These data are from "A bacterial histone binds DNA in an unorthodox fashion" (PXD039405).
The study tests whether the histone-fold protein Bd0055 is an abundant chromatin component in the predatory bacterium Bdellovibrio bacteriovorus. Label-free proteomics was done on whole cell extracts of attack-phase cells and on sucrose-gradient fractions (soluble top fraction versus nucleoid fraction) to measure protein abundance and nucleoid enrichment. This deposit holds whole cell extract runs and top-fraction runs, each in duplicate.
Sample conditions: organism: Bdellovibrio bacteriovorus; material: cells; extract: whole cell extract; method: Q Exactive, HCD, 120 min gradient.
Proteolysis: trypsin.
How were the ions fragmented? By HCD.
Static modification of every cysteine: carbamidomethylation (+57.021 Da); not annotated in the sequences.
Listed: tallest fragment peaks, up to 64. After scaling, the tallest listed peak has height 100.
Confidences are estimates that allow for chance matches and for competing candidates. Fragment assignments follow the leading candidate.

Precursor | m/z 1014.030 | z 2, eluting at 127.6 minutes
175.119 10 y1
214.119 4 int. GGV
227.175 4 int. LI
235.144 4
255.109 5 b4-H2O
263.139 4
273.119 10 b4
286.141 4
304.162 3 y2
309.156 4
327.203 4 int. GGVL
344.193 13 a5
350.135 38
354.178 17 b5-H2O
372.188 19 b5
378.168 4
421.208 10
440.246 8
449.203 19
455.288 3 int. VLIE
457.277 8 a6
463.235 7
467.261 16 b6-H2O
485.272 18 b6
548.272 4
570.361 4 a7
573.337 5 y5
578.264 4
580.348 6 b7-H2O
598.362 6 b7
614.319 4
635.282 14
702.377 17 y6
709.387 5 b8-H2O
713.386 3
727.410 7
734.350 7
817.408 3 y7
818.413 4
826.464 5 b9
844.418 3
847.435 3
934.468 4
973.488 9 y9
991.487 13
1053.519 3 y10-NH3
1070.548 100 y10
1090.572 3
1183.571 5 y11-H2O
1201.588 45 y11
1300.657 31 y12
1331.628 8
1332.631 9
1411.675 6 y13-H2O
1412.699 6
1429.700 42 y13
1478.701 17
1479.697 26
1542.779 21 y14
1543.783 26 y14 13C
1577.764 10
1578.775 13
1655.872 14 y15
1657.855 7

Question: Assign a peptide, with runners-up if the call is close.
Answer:
1. SAGGVLIEVMPGVDEAVVER (99%)

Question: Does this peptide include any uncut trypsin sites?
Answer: No missed cleavages.

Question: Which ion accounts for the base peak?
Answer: Peak at m/z 1070.548, assigned y10: the last 10 residues (PGVDEAVVER), charge 1+.